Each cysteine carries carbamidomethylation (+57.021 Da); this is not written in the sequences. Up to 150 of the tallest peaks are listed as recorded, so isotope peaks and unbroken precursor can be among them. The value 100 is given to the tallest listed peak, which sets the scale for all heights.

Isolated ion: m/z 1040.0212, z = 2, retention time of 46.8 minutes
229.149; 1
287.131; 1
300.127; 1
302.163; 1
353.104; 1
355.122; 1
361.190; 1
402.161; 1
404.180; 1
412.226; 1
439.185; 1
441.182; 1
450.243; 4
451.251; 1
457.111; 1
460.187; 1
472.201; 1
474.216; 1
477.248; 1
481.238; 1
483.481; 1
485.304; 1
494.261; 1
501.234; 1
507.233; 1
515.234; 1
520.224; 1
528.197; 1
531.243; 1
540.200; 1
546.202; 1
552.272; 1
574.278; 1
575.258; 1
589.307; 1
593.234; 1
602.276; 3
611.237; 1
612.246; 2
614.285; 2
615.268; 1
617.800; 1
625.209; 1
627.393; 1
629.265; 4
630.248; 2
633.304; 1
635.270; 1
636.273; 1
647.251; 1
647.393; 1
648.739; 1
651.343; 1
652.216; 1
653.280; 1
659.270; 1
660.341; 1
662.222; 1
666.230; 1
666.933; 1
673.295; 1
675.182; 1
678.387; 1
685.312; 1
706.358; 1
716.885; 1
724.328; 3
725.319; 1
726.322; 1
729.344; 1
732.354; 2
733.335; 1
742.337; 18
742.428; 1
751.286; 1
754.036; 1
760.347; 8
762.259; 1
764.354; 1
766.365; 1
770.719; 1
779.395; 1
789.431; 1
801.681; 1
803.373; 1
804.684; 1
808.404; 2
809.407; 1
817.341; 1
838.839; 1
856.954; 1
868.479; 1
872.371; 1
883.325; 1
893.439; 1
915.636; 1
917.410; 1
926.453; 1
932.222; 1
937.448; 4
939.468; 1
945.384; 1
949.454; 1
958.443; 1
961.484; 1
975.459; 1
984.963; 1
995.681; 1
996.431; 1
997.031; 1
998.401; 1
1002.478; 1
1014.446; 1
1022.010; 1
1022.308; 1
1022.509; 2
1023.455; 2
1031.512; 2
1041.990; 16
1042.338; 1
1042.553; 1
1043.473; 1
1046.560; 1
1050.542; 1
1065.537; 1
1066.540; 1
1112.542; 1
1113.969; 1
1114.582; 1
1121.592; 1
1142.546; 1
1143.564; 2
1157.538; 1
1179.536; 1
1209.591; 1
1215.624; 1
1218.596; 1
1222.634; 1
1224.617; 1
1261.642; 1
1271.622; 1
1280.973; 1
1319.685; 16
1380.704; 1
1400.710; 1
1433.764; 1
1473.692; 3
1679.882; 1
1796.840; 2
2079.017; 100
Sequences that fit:
1. ASAGDGSTIPTAIEMQVFQR 0.90
Theoretical neutral mass: 2078.0103 Da
Intensity explained: 58%
Bond coverage: 10 of 19
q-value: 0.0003
Protein match: Iron complex outermembrane recepter protein (SAMN05444388_11214, A0A1M5TRN1)
Neutral mass: 2078.028 Da
Order taken from the database: A1-G4, G6-T8, M15-V17, F18-R20
Assignments:
- y3, 450.24
- y6, 808.40
- y7, 937.45
- y8, 1050.54
- y9, 1121.59
- y10, 1222.63
- y11, 1319.69
- y11^2, 660.34
- y12^2, 716.89
- b4, 287.13
- b5, 402.16
- b8, 647.25
- b9, 760.35
- b11, 958.44
- b13, 1142.55
- b14, 1271.62
- y11-H2O^2, 651.34
- b7-H2O, 528.20
- b8-H2O, 629.27
- b9-H2O, 742.34
- a9, 732.35
- p-NH3^2, 1031.51
- p, 2079.02
- y6 M+1, 809.41

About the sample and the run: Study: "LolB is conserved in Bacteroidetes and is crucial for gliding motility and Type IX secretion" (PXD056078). Sample organism: Flavobacterium johnsoniae. Proteins were subjected to digestion with trypsin. Recorded on timsTOF Pro.